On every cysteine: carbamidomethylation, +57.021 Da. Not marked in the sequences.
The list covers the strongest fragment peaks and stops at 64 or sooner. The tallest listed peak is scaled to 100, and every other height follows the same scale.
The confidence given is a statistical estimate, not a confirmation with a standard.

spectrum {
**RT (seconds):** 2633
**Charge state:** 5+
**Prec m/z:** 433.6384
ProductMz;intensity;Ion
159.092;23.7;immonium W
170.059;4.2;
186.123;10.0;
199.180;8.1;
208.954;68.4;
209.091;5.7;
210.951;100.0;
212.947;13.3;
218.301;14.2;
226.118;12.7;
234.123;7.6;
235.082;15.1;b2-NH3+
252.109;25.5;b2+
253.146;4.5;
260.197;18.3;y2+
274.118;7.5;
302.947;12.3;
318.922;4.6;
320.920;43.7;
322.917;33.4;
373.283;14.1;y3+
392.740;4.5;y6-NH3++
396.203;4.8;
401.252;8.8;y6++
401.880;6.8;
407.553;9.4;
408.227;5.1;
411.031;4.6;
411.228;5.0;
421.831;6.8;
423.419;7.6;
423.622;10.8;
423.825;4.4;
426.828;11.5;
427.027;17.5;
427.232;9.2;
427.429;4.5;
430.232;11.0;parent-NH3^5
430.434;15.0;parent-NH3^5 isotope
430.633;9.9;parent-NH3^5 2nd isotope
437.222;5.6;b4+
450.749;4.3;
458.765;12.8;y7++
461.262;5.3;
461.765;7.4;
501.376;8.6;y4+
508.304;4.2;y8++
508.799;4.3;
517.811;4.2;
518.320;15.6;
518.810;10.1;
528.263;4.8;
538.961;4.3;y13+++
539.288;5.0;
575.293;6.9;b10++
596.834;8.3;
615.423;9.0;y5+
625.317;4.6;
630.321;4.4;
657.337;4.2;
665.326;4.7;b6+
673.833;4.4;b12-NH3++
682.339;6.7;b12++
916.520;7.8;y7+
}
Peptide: NHGKLDNKQNVDWNKLIK
Est. probability: 0.99
Could also be: none in contention
Mods: none
Elemental formula: C95H154N30O28
Calculated monoisotopic mass: 2163.1549 Da
Mass error: +0.3 ppm
Explained intensity: 29%
Cleavages seen: 11 of 17
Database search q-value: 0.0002
From protein: Histone acetyltransferase KAT6A (KAT6A, Q92794)
Stretches of unproven order: N1-H2, G3-K4, N7-N10, I17-K18

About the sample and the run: organism=Homo sapiens. Affinity purification–mass spectrometry to identify interaction partners of the histone acetyltransferase KAT6A. FLAG-HA-tagged wild-type KAT6A, a winged helix WH1 KQ-AA DNA-binding mutant and a FLAG-HA-GFP control were stably expressed in HEK293 cells and immunoprecipitated, in biological triplicates. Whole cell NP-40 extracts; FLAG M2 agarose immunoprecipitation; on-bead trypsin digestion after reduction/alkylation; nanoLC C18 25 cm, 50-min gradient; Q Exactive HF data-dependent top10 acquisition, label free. The sample: strain: HEK293; material: cells; extract: FLAG immunoprecipitation. enzyme=trypsin. Acquisition details: instrument Q Exactive HF, fragmentation HCD.